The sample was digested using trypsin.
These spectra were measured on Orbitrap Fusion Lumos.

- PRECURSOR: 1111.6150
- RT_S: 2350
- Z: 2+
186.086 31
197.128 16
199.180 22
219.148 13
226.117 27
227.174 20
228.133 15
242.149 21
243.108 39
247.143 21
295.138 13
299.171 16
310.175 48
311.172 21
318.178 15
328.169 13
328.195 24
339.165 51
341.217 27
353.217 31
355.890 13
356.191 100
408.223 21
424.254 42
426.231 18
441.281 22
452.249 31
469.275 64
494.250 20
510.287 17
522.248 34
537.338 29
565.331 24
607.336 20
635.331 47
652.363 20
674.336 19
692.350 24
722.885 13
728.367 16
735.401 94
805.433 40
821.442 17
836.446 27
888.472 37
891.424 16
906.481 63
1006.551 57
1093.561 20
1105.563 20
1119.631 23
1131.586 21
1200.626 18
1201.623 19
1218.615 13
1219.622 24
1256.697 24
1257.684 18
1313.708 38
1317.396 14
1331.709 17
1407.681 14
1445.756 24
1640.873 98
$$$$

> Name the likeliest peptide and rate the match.
ILNAGIPVMGHLGLTPQSIYK (confidence 99%)

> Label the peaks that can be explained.
199.180 -> a2, 227.174 -> b2, 242.149 -> int AGI, 243.108 -> int NAG, 299.171 -> int LNA, 310.175 -> y2, 328.169 -> int PVM, 341.217 -> b3, 356.191 -> int LNAG, 426.231 -> int PQSI, 441.281 -> a5, 452.249 -> b5-NH3, 469.275 -> b5, 510.287 -> y4, 522.248 -> int PVMGH, 565.331 -> b6-NH3, 635.331 -> int PVMGHL, 722.885 -> y13++, 735.401 -> y6, 836.446 -> y7, 1006.551 -> y9, 1119.631 -> y10, 1256.697 -> y11, 1313.708 -> y12, 1640.873 -> y15

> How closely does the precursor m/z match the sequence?
The theoretical m/z is 1111.6219, which gives an error of -6.2 ppm.

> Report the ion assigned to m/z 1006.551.
That peak, m/z 1006.551, is y9: the last 9 residues (GLTPQSIYK), charge 1+.